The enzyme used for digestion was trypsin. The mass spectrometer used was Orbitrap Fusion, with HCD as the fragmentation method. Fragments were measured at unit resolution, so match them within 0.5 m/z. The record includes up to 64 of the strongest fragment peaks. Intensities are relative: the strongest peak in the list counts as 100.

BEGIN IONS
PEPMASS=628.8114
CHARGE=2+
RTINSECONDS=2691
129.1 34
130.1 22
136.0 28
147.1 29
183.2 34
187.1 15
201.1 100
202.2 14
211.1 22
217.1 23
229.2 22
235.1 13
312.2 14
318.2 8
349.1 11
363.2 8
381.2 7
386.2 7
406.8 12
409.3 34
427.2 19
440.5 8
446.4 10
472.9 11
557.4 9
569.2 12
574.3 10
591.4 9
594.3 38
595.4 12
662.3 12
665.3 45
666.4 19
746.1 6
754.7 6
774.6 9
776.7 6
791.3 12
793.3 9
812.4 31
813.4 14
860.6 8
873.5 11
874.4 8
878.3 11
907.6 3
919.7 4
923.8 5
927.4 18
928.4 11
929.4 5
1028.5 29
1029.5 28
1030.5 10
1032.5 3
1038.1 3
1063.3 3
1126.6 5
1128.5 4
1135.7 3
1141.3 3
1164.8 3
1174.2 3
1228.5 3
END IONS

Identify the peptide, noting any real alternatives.
EVTDFAGQYVK [high, 99%]

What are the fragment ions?
129.1 (y1-H2O) | 136.0 (imm. Y) | 147.1 (y1) | 201.1 (a2) | 211.1 (b2-H2O) | 229.2 (b2 or y2-NH3) | 312.2 (b3-H2O) | 406.8 (y7++) | 409.3 (y3) | 427.2 (b4-H2O) | 574.3 (b5-H2O) | 594.3 (y5) | 595.4 (y5 13C) | 665.3 (y6) | 666.4 (y6 13C) | 812.4 (y7) | 813.4 (y7 13C) | 927.4 (y8) | 928.4 (y8 13C) | 1028.5 (y9)

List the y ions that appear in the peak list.
y1, y3, y5, y6, y7, y8 and y9.

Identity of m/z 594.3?
Ion: y5. m/z: 594.3. Corresponds to the last 5 residues (GQYVK), charge 1+.

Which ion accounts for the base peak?
m/z 201.1, ion a2, the first 2 residues (EV), charge 1+, minus CO.